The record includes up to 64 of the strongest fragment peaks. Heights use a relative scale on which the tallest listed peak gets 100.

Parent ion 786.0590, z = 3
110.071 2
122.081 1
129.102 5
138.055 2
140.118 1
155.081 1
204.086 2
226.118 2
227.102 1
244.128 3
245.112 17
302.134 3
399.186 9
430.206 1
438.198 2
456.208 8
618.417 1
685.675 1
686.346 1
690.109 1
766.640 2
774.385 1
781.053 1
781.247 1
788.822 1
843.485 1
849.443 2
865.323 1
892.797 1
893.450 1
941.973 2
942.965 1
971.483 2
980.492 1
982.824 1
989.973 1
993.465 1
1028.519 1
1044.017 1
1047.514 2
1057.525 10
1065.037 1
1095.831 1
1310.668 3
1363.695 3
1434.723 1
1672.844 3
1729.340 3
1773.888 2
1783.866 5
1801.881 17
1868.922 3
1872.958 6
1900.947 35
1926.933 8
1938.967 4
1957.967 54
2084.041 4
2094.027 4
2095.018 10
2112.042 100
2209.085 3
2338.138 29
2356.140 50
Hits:
#1 DKWTEYRITAVAHTEVGPGPE, 0.99
Calculated mass: 2355.1495 Da
Mass error: +2.4 ppm
Share of listed intensity explained: 80%
Protein: protein-tyrosine-phosphatase (PTPRS, E1BIU8)
Organism: Bos taurus
Measured neutral mass: 2355.155 Da
Order not fixed by the main ion series: D1-K2, T4-V11, H13-T14
Ions assigned: 2112.042 (b19) | 1957.967 (b17) | 2356.140 (prec) | 1900.947 (b16) | 1801.881 (b15) | 245.112 (y2) | 2095.018 (b19-NH3) | 399.186 (y4) | 456.208 (y5) | 1926.933 (y18) | 1872.958 (a16) | 1783.866 (b15-H2O) | 2084.041 (a19) | 2094.027 (b19-H2O) | 2209.085 (b20) | 302.134 (y3) | 1672.844 (b14) | 244.128 (b2) | 1363.695 (b11) | 226.118 (b2-H2O) | 1773.888 (a15) | 438.198 (y5-H2O) | 1047.514 (b19-H2O^2) | 110.071 (imm H) | 941.973 (b16-H2O^2) | 227.102 (b2-NH3) | 1434.723 (b12) | 155.081 (int. GP) | 993.465 (y10) | 430.206 (b3)

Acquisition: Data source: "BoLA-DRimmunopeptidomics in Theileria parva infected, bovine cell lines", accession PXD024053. The sample originates from Bos taurus. Immunopeptidomics of Theileria parva-infected bovine lymphocyte cell lines with defined BoLA genotypes, to identify parasite peptides presented by BoLA-I and BoLA-DR as candidate T-cell antigens. These runs hold BoLA-DR (ILA-21) eluted peptides from individual cell lines, split into pooled odd and even HPLC fractions. The peptides under study were measured in the absence of a protease digestion step.